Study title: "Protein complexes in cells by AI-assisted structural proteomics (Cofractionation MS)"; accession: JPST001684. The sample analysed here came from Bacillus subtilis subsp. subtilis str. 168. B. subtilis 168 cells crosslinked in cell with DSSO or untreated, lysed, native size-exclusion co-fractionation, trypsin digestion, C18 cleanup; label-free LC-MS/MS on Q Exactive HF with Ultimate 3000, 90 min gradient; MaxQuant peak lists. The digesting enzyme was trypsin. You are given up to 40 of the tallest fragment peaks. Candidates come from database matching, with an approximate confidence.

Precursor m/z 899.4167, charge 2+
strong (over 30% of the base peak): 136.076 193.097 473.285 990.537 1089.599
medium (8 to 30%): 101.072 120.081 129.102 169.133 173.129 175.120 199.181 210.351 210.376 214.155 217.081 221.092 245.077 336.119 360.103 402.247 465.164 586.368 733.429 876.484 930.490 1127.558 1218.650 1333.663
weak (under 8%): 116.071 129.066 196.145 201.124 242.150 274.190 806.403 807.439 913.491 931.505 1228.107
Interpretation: GYDEDEVNE(me)FLAQVR (strong)
Molecular formula: C78H116N20O29 | Precursor error: -1.6 ppm | Explained intensity: 73% | Source protein: Septum site-determining protein DivIVA (divIVA, P71021) | Position in protein: 19-33 | Protein's organism: Bacillus subtilis | Measured neutral mass: 1796.819 Da | Order not fixed by the main ion series: G1-Y2
Interpreted peaks: immonium Q at 101.072; immonium F at 120.081; immonium Y at 136.076; y1 at 175.120; a2 at 193.097; internal-DE-CO at 217.081; b2 at 221.092; internal-DE at 245.077; y2 at 274.190; b3 at 336.119; internal-DED at 360.103; y3 at 402.247; b4 at 465.164; y4 at 473.285; y5 at 586.368; y6 at 733.429; y7 at 876.484; y8 at 990.537; y9 at 1089.599; y10 at 1218.650; y11 at 1333.663